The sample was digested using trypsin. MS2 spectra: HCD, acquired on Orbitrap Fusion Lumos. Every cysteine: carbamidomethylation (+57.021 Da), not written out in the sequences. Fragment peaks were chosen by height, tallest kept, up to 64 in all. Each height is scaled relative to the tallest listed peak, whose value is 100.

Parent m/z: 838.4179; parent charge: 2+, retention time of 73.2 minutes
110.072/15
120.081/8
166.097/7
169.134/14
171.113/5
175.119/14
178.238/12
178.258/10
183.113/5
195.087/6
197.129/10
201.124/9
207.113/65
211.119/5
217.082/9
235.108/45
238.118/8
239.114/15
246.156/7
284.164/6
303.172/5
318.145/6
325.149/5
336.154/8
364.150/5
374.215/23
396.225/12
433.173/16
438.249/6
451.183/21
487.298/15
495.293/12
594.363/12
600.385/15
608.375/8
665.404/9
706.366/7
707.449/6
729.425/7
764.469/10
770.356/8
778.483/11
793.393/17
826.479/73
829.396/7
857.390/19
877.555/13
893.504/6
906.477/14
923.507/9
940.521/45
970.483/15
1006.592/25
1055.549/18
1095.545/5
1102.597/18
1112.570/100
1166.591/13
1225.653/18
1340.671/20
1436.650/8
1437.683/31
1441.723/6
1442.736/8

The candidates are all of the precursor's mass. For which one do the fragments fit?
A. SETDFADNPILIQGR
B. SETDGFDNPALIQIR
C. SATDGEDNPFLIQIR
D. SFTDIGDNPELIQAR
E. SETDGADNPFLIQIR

Answer: D

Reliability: confident, 99%
Assigned peaks: 120.081 = immonium F; 171.113 = IG internal; 175.119 = y(1); 207.113 = a(2); 217.082 = TD internal; 235.108 = b(2); 246.156 = y(2); 318.145 = b(3)-H2O; 336.154 = b(3); 364.150 = FTD internal; 374.215 = y(3); 433.173 = b(4)-H2O; 451.183 = b(4); 487.298 = y(4); 600.385 = y(5); 729.425 = y(6); 826.479 = y(7); 940.521 = y(8); 1055.549 = y(9); 1095.545 = y(10)-NH3; 1112.570 = y(10); 1225.653 = y(11); 1340.671 = y(12); 1441.723 = y(13); 1442.736 = y(13) M+1
Further peaks fit a co-eluting peptide: IPGLQVVAVEPASSPVLSGGM(ox)AGPHK (3+), giving 438.249 = y(4); 608.375 = b(6); 707.449 = b(7); 778.483 = b(8); 857.390 = y(9); 877.555 = b(9); 970.483 = y(10); 1006.592 = b(10); 1166.591 = y(12)